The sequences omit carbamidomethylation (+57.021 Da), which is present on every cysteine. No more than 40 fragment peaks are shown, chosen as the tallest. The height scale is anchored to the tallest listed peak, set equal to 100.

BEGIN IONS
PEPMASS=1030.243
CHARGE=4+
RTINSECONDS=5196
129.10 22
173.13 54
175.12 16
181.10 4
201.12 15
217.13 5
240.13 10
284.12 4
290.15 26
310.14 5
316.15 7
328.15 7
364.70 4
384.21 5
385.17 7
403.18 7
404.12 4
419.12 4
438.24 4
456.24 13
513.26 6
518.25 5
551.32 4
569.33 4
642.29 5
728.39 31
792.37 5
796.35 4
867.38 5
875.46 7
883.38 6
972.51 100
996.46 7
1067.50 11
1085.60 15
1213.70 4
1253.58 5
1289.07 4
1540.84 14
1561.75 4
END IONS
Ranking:
* SIDSVEDHLAWSKDINAYNCEEPTEKLPFPIIDDR picked at isotope +1 0.85
Mods: only the fixed ones
Elemental formula: C181H274N46O62S
Calculated monoisotopic mass: 4115.9422 Da
Protein: Peroxiredoxin-6 (PRDX6, P30041)
Residues: 72-106
Residues whose order the peaks leave open: S1-I2, V5-H8, S12-D14, I15-E22, P23-E25, P30-I31, I32-D33
Fragment ions: 175.12 = y1 | 290.15 = y2 | 518.25 = y4 | 728.39 = y6 | 364.70 = y6²⁺ | 875.46 = y7 | 438.24 = y7²⁺ | 972.51 = y8 | 1085.60 = y9 | 1213.70 = y10 | 1540.84 = y13 | 201.12 = b2 | 316.15 = b3 | 403.18 = b4 | 883.38 = b8 | 996.46 = b9 | 1067.50 = b10 | 1253.58 = b11 | 792.37 = b14²⁺ | 1289.07 = b22²⁺ | 385.17 = b4-H2O | 173.13 = a2 | 310.14 = internal-EPT-H2O | 328.15 = internal-EPT | 404.12 = internal-NCE | 419.12 = internal-CEE | 456.24 = internal-PTEK | 569.33 = internal-PTEKL

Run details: The sample under study is from Homo sapiens. Conditions of this sample: clinical group: histologically normal; time: fetal; material: liver; extract: basic reversed-phase peptide fractionation; method: basic reversed-phase fractionation, LTQ Orbitrap Elite; fraction: 12. Method used for fragmentation: HCD.